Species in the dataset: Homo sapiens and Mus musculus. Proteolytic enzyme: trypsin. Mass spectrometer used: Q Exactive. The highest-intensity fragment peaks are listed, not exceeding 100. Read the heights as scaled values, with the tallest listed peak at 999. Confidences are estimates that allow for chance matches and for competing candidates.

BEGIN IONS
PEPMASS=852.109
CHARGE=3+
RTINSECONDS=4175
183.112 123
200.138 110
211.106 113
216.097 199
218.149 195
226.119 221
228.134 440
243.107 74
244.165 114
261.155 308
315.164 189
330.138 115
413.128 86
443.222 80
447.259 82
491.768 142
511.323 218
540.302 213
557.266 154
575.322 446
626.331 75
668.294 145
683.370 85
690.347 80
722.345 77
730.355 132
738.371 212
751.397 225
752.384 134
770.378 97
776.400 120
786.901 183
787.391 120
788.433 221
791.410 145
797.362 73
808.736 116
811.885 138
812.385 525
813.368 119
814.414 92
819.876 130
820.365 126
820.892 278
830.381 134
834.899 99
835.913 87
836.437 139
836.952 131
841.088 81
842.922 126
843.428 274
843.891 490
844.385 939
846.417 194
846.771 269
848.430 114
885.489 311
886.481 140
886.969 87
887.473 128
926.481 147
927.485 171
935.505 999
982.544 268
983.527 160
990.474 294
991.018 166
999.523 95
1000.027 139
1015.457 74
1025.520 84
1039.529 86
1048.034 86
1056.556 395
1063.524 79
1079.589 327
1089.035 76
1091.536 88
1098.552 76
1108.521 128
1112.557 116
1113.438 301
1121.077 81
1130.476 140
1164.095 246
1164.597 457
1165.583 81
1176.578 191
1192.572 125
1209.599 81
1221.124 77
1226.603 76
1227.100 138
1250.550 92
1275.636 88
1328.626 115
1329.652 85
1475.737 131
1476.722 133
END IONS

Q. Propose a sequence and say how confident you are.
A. INSQNQPTGIHREPPPPPFSVNK
Certainty: high

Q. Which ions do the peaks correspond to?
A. 261.16 (y2), 447.26 (y4), 788.43 (y7), 885.49 (y8), 982.54 (y9), 491.77 (y9^2), 1079.59 (y10), 540.30 (y10^2), 751.40 (y13^2), 836.44 (y15^2), 886.97 (y16^2), 935.51 (y17^2), 999.52 (y18^2), 1056.56 (y19^2), 1164.10 (y21^2), 776.40 (y21^3), 1221.12 (y22^2), 814.41 (y22^3), 228.13 (b2), 315.16 (b3), 443.22 (b4), 557.27 (b5), 1475.74 (b13), 738.37 (b13^2), 786.90 (b14^2), 926.48 (y17-H2O^2), 991.02 (y18-NH3^2), 1048.03 (y19-NH3^2), 211.11 (b2-NH3), 668.29 (b6-NH3), 1329.65 (b12-NH3), 1089.04 (b20-H2O^2), 200.14 (a2), 330.14 (internal NSQ), 887.47 (y16^2 13C), 1000.03 (y18^2 13C), 1164.60 (y21^2 13C)